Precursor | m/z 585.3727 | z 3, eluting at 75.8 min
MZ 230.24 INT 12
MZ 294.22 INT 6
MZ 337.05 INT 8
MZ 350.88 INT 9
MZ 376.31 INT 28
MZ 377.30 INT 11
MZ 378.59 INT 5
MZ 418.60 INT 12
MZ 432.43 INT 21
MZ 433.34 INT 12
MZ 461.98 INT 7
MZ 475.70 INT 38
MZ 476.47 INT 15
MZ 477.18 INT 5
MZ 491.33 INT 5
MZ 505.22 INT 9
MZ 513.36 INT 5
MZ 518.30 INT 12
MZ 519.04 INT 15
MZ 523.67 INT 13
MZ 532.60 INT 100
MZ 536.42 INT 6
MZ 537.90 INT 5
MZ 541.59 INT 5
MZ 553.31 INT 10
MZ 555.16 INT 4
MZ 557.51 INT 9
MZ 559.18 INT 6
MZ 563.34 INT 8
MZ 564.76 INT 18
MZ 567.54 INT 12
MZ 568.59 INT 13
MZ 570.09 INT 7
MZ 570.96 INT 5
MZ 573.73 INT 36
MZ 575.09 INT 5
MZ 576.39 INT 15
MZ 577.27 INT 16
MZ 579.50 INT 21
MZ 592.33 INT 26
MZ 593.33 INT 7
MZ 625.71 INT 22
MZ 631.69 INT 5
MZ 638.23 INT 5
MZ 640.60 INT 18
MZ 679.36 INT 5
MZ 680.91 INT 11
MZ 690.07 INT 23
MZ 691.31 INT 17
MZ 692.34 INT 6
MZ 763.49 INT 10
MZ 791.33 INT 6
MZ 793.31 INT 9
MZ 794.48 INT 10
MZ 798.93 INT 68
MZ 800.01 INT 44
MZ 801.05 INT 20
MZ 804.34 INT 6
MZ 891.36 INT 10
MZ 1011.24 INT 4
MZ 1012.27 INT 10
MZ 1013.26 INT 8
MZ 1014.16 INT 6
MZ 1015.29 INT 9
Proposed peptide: (tmt)-K(tmt)LYSLVSEK(tmt) (confident, 99%)
Modified residues: a TMT 6/10/11-plex tag on the N-terminus, a TMT 6/10/11-plex tag on K1 and a TMT 6/10/11-plex tag on K9
Elemental formula: C73[13C]12H143N14[15N]3O21
Theoretical neutral mass: 1753.0958 Da
Error: +0.3 ppm
Explained intensity: 37%
Protein match: Intraflagellar transport protein 81 homolog (IFT81, Q8WYA0)
Protein positions: 492-500
Species: Homo sapiens
Order not fixed by the main ion series: none
Marked peaks: b1 2+ (294.22); b2 2+ (350.88); y1 (376.31); b3 2+ (432.43); b4 2+ (475.70); y2 (505.22); b5 2+ (532.60); precursor-H2O 3+ (579.50); y3 (592.33); y3 iso1 (593.33); b7 2+ (625.71); b8-H2O 2+ (680.91); b8 2+ (690.07); y5 (804.34); y6 (891.36)

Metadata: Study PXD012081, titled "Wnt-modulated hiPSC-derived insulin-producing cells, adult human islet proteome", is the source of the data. Organism: Homo sapiens. Sample conditions: run type: fraction series; material: hiPSC-derived pancreatic endocrine cells and adult pancreatic islets (mixed in TMT pool); extract: basic pH reversed-phase peptide fraction. Proteolysis was carried out with trypsin. Instrument = Orbitrap Fusion; fragmentation = CID. Expect fragment mass errors of up to 0.5 m/z.